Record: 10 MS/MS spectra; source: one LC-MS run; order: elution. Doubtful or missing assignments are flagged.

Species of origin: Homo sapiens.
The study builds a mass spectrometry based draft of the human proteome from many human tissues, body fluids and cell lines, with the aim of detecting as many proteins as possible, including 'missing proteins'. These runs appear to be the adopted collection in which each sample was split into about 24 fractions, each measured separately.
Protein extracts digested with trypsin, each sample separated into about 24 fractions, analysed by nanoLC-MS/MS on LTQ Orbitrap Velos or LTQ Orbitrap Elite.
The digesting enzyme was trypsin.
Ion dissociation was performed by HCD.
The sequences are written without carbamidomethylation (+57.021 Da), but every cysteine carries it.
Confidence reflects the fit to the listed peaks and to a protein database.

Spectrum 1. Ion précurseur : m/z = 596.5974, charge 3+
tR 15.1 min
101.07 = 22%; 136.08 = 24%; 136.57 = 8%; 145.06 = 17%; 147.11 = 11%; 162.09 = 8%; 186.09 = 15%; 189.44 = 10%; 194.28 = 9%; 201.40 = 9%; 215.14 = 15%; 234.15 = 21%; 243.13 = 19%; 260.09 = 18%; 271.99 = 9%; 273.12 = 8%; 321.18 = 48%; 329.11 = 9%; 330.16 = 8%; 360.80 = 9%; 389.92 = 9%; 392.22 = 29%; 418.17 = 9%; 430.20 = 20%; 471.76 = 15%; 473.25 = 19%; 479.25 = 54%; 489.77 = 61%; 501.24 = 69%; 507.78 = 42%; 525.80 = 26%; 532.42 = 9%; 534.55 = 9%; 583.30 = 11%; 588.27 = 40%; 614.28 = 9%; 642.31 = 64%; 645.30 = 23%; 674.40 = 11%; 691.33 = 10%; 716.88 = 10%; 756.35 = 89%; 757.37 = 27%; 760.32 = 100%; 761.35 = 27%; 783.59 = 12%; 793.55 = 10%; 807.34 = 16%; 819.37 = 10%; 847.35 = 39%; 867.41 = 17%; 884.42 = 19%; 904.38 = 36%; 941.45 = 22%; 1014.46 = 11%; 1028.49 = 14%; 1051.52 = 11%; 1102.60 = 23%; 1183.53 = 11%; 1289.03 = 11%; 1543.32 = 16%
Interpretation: REGSASGDSGQNYSASSK (prob. 99%)
Backbone bonds with an ion: 14 of 17; From protein: Intraflagellar transport protein 88 homolog (IFT88, Q13099); Position in protein: 741-758; Taxon: Homo sapiens; Neutral mass: 1786.770 Da
Explained peaks:
y1: 147.11
y2: 234.15
y3: 321.18
y4: 392.22
y5: 479.25
y6: 642.31
y7: 756.35
y8: 884.42
b4: 430.20
b5: 501.24
b6: 588.27
b7: 645.30
b8: 760.32
b9: 847.35
b10: 904.38
y17-H2O++: 807.34
GS internal: 145.06
GQ internal: 186.09
SGD internal: 260.09
SGQ internal: 273.12
immonium Q: 101.07
immonium Y: 136.08

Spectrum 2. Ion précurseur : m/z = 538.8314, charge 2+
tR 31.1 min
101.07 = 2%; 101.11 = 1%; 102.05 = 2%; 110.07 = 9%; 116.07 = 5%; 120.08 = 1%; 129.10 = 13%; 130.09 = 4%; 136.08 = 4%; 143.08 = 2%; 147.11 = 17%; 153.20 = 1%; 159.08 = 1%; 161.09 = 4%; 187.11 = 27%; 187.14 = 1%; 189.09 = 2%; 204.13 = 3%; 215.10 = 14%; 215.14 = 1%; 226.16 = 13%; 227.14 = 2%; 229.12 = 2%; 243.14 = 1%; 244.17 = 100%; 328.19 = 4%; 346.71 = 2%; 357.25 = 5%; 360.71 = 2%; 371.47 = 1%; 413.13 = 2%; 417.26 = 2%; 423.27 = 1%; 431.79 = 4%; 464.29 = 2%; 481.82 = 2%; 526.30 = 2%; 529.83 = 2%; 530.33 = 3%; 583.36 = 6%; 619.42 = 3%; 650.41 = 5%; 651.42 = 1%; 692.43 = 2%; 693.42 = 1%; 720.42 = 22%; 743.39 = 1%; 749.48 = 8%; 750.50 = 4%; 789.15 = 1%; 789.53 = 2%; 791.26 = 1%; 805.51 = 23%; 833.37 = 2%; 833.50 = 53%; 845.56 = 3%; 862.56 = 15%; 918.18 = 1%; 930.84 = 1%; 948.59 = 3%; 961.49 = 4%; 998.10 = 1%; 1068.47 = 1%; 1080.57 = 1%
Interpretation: DVLVRHLPK (prob. 99%)
Backbone bonds with an ion: 7 of 8; From protein: Transportin-1 (TNPO1, Q92973); Position in protein: 299-307; Taxon: Homo sapiens; Neutral mass: 1075.648 Da
Explained peaks:
y1: 147.11
y2: 244.17
y3: 357.25
y5: 650.41
y6: 749.48
y7: 862.56
y7++: 431.79
b2: 215.10
b3: 328.19
b5: 583.36
b6: 720.42
b6++: 360.71
b7: 833.50
b7++: 417.26
y1-H2O: 129.10
y1-NH3: 130.09
y2-H2O: 226.16
y2-NH3: 227.14
y7-NH3++: 423.27
a2: 187.11
a7: 805.51
parent-H2O++: 529.83
immonium K: 101.11
immonium H: 110.07
parent-H2O++ isotope: 530.33

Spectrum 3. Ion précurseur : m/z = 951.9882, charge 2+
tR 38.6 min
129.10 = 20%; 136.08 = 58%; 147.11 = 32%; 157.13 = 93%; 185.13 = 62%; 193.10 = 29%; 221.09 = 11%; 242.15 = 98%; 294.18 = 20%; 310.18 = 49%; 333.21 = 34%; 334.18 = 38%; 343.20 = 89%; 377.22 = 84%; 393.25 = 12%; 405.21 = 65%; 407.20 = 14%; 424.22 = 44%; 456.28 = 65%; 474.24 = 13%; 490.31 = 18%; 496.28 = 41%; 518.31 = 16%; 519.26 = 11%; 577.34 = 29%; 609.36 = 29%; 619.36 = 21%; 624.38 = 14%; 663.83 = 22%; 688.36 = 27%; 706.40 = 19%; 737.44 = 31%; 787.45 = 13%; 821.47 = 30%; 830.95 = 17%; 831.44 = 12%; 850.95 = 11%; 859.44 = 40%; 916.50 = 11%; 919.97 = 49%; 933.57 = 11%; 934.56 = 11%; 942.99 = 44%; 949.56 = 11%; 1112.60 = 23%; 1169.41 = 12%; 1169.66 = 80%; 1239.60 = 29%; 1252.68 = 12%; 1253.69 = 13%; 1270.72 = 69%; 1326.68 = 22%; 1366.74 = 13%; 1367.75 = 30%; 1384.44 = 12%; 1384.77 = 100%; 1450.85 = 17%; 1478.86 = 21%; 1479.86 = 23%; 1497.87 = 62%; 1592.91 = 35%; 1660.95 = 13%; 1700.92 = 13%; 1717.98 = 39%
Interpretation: AIGYLNTGYQRQLNYK selected as M+1 (prob. 70%); else AIGYLN(+0.98)TGYQRQLNYK (prob. 15%)
The 1 Da shift has two readings: isotope or deamidation.
From protein: Alpha-2-macroglobulin (A2M, P01023); Position in protein: 1004-1019; Taxon: Homo sapiens; Neutral mass: 1901.962 Da (M+1 peak)
Explained peaks (top candidate):
y1: 147.11
y2: 310.18
y3: 424.22
y6: 821.47
y14++: 859.44
b2: 185.13
b3: 242.15
b4: 405.21
y1-H2O: 129.10
a2: 157.13
a4: 377.22
parent-NH3++: 942.99
IGY internal: 334.18
immonium Y: 136.08

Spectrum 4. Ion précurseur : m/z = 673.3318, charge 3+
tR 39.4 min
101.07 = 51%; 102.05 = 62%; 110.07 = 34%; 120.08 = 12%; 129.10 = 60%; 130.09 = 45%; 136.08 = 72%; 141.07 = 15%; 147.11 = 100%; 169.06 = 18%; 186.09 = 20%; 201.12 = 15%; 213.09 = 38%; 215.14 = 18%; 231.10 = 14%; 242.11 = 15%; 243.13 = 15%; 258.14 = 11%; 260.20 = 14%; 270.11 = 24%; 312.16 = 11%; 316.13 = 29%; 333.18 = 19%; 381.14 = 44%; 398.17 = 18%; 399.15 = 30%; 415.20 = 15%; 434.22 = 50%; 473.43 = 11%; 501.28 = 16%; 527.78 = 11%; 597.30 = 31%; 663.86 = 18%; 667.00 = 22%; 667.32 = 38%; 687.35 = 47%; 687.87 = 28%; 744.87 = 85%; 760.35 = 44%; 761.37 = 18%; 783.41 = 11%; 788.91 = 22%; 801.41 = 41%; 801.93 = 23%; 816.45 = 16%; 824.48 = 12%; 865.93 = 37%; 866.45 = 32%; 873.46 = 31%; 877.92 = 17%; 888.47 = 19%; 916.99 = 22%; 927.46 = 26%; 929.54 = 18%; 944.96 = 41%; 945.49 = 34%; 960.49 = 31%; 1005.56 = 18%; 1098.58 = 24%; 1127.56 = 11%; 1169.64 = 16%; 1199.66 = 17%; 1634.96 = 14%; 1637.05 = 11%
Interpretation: QGTEIDGRSISLYYTGEK selected as M+1 (prob. 90%)
Backbone bonds with an ion: 10 of 17; From protein: Nucleolin (NCL, P19338); Position in protein: 450-467; Taxon: Homo sapiens; Neutral mass: 2016.974 Da (M+1 peak)
Explained peaks:
y1: 147.11
y3: 333.18
y4: 434.22
y6: 760.35
y12++: 687.35
y13++: 744.87
y14++: 801.41
y15++: 865.93
y17++: 944.96
b2: 186.09
y1-H2O: 129.10
y1-NH3: 130.09
y2-H2O: 258.14
b2-NH3: 169.06
b3-NH3: 270.11
b4-H2O: 398.17
b4-NH3: 399.15
a1: 101.07
parent-H2O+++: 667.00
parent-NH3+++: 667.32
SI internal: 201.12
TE-H2O internal: 213.09
EI-CO internal: 215.14
TE internal: 231.10
EI internal: 243.13
immonium E: 102.05
immonium Y: 136.08

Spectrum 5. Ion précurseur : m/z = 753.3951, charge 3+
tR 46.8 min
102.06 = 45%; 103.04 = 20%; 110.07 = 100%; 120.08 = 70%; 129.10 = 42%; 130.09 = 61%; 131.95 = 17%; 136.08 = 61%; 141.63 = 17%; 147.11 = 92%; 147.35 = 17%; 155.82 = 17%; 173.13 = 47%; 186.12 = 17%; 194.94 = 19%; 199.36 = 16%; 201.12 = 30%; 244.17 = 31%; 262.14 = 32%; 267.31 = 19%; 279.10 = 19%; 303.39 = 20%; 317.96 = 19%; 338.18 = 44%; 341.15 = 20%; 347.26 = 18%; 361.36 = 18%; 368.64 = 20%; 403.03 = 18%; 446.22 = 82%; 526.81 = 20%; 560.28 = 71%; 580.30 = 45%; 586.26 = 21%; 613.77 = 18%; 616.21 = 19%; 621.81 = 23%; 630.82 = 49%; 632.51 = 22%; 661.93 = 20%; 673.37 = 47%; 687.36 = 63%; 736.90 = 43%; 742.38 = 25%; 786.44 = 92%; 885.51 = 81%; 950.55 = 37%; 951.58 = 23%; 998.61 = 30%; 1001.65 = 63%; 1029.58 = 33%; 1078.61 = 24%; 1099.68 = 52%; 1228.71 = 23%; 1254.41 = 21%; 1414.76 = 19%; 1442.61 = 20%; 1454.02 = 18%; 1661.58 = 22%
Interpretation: SLHHRGDNLETLVLLNPSDK (prob. 90%)
Backbone bonds with an ion: 10 of 19; From protein: Microtubule-associated protein 1S (MAP1S, Q66K74); Position in protein: 77-96; Taxon: Homo sapiens; Neutral mass: 2257.163 Da
Explained peaks:
y1: 147.11
y2: 262.14
y4: 446.22
y5: 560.28
y7: 786.44
y8: 885.51
y9: 998.61
b2: 201.12
b3: 338.18
b10++: 580.30
b11++: 630.82
b12++: 687.36
b13++: 736.90
y1-H2O: 129.10
y1-NH3: 130.09
b11-H2O++: 621.81
a2: 173.13
immonium E: 102.06
immonium H: 110.07

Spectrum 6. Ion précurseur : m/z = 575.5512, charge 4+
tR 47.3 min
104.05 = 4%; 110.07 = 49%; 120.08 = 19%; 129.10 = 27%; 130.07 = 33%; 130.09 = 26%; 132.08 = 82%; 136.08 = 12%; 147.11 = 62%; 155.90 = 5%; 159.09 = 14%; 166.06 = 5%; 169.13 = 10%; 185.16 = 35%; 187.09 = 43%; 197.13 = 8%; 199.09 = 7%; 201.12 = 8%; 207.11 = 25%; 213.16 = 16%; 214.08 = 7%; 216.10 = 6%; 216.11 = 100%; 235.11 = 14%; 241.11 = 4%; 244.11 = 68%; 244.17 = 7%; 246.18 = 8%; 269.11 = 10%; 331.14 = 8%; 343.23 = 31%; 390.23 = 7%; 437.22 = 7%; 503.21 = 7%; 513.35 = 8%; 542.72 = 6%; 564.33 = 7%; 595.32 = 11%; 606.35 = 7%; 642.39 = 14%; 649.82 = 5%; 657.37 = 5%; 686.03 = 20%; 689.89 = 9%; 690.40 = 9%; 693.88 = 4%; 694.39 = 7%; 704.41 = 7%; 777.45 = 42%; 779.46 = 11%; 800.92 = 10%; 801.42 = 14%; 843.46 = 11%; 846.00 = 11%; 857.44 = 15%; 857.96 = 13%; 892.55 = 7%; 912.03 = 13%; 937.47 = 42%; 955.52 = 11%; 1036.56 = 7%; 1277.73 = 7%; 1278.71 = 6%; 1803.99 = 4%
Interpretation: GWSFMHPGRLTHLHEGLPVK (prob. 90%)
Backbone bonds with an ion: 9 of 19; From protein: Procollagen-lysine,2-oxoglutarate 5-dioxygenase 2 (PLOD2, O00469); Position in protein: 705-724; Taxon: Homo sapiens; Neutral mass: 2298.176 Da
Explained peaks:
y1: 147.11
y2: 246.18
y3: 343.23
y5: 513.35
y6: 642.39
y7++: 390.23
y14++: 777.45
y18+++: 686.03
b2: 244.11
b3: 331.14
y1-H2O: 129.10
y1-NH3: 130.09
y16-H2O: 1803.99
a2: 216.11
PV-CO internal: 169.13
PV internal: 197.13
SF-CO internal: 207.11
SF internal: 235.11
MH-CO internal: 241.11
MH internal: 269.11
immonium M: 104.05
immonium H: 110.07
immonium F: 120.08
immonium W: 159.09

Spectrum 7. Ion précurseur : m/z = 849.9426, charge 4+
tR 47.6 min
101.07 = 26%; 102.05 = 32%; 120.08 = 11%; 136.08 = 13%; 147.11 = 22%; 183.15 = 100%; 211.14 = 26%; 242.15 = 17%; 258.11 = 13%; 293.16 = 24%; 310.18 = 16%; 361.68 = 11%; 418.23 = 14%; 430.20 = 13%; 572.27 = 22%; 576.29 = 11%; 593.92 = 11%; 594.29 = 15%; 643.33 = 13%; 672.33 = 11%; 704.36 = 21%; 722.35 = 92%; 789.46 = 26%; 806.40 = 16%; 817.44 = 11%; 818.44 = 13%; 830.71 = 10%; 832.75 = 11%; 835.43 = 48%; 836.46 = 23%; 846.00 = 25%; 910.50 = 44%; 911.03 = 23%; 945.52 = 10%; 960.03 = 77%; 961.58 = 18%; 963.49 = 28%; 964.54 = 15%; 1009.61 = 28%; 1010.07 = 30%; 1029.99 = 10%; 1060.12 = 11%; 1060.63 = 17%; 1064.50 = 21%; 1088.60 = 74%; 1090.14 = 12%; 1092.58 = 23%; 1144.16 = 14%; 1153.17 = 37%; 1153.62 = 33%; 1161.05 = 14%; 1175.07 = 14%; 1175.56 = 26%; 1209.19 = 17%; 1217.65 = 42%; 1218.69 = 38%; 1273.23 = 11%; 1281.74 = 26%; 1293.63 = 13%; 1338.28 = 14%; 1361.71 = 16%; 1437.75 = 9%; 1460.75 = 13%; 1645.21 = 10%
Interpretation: (+42.01)-LHTEAQIQEEGTVVELTGRQSSEITRTITK (prob. 90%)
Backbone bonds with an ion: 12 of 29; From protein: Alpha-2-macroglobulin (A2M, P01023); Position in protein: 320-349; Taxon: Homo sapiens; Neutral mass: 3395.741 Da
Explained peaks:
y1: 147.11
y8: 961.58
y16++: 910.50
y17++: 960.03
y20++: 1088.60
y22++: 1217.65
y26++: 1437.75
b2: 293.16
b5: 594.29
b6: 722.35
b6++: 361.68
b7: 835.43
b7++: 418.23
b8: 963.49
b21++: 1175.07
b5-H2O: 576.29
immonium Q: 101.07
immonium E: 102.05

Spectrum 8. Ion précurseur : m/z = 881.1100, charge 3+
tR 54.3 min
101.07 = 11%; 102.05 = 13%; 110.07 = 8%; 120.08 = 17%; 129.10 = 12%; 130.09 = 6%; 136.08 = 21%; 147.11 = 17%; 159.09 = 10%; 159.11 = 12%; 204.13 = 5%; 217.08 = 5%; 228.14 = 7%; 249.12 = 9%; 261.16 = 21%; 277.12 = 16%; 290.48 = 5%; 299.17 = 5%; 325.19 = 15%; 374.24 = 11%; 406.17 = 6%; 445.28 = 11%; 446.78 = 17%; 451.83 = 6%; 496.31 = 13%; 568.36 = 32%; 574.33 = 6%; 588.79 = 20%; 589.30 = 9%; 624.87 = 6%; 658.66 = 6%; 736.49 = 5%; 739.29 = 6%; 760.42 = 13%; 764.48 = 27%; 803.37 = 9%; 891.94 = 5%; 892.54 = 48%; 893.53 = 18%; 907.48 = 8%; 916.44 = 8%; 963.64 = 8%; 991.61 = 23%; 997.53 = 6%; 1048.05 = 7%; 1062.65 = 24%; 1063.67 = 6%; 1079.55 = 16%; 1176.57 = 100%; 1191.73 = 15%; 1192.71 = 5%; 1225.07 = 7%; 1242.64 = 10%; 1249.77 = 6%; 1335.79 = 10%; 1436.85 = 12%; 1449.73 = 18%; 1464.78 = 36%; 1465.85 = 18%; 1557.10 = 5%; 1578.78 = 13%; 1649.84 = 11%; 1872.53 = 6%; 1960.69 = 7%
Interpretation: VLRAQPVQVAEGSEPDGFWEALGGK selected as M+1 (prob. 90%)
Backbone bonds with an ion: 14 of 24; From protein: Gelsolin (GSN, P06396); Position in protein: 624-648; Taxon: Homo sapiens; Neutral mass: 2640.308 Da (M+1 peak)
Explained peaks:
y1: 147.11
y2: 204.13
y3: 261.16
y4: 374.24
y5: 445.28
y6: 574.33
y8: 907.48
y11: 1176.57
y11++: 588.79
b5: 568.36
b7: 764.48
b8: 892.54
b8++: 446.78
b9: 991.61
b9++: 496.31
b10: 1062.65
b12++: 624.87
b14: 1464.78
y1-H2O: 129.10
y1-NH3: 130.09
SE internal: 217.08
VQ internal: 228.14
QVA internal: 299.17
QPV internal: 325.19
immonium Q: 101.07
immonium E: 102.05
immonium F: 120.08
immonium W: 159.09

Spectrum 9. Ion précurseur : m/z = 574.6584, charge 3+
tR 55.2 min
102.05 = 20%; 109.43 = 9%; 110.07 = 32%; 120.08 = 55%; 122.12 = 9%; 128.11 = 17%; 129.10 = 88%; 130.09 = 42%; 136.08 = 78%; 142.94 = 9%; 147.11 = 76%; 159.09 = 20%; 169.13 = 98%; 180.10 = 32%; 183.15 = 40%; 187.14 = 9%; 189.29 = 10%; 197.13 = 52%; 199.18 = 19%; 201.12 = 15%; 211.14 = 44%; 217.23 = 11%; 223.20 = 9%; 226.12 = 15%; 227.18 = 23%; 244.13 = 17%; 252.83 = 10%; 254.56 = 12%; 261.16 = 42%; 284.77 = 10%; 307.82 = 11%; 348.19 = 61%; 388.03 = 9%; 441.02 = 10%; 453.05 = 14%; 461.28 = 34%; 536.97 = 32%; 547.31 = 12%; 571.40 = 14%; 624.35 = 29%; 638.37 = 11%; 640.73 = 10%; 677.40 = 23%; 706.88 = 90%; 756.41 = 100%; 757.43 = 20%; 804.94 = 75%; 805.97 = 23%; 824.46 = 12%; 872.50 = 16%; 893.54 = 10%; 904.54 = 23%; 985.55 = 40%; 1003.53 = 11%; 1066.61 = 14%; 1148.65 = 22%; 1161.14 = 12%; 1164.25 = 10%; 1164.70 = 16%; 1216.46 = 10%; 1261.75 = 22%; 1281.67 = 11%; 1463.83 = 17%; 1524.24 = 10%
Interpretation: LPVTLRSMSLYLSNK (prob. 99%)
Backbone bonds with an ion: 9 of 14; From protein: Conserved oligomeric Golgi complex subunit 3 (COG3, Q96JB2); Position in protein: 761-775; Taxon: Homo sapiens; Neutral mass: 1720.953 Da
Explained peaks:
y1: 147.11
y2: 261.16
y3: 348.19
y4: 461.28
y7: 824.46
y12++: 706.88
y13++: 756.41
y14++: 804.94
b2: 211.14
b9: 985.55
y1-H2O: 129.10
y1-NH3: 130.09
y2-NH3: 244.13
a2: 183.15
PV-CO internal: 169.13
PV internal: 197.13
VT internal: 201.12
immonium Y: 136.08

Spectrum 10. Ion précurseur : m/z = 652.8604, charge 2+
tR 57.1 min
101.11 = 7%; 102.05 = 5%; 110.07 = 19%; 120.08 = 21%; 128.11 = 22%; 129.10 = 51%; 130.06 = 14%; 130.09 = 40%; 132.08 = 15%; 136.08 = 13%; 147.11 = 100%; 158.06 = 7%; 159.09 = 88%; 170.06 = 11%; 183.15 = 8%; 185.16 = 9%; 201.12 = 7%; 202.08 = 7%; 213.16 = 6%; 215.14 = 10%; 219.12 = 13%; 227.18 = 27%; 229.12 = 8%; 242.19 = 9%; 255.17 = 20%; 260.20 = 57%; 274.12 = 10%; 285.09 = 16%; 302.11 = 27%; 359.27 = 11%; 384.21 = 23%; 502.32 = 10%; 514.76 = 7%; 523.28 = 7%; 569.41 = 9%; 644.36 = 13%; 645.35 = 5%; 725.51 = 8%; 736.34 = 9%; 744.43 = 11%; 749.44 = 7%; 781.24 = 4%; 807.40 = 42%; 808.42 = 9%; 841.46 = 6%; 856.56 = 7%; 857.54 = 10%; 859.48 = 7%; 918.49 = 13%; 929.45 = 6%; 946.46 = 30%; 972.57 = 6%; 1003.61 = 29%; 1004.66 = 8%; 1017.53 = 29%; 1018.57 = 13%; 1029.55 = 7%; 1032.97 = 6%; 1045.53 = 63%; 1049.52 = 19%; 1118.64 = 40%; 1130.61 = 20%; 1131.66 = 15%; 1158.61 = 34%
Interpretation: WDFMRPIVLK (prob. 99%)
Backbone bonds with an ion: 7 of 9; From protein: Cullin-5 (CUL5, Q93034); Position in protein: 19-28; Taxon: Homo sapiens; Neutral mass: 1303.706 Da
Explained peaks:
y1: 147.11
y2: 260.20
y3: 359.27
y5: 569.41
y6: 725.51
y8: 1003.61
y8++: 502.32
y9: 1118.64
b2: 302.11
b7: 946.46
b8: 1045.53
b9: 1158.61
y1-H2O: 129.10
y1-NH3: 130.09
y2-H2O: 242.19
b8-NH3++: 514.76
a2: 274.12
a8: 1017.53
a9: 1130.61
parent-NH3++: 644.36
IV-CO internal: 185.16
IV internal: 213.16
immonium K: 101.11
immonium F: 120.08
immonium W: 159.09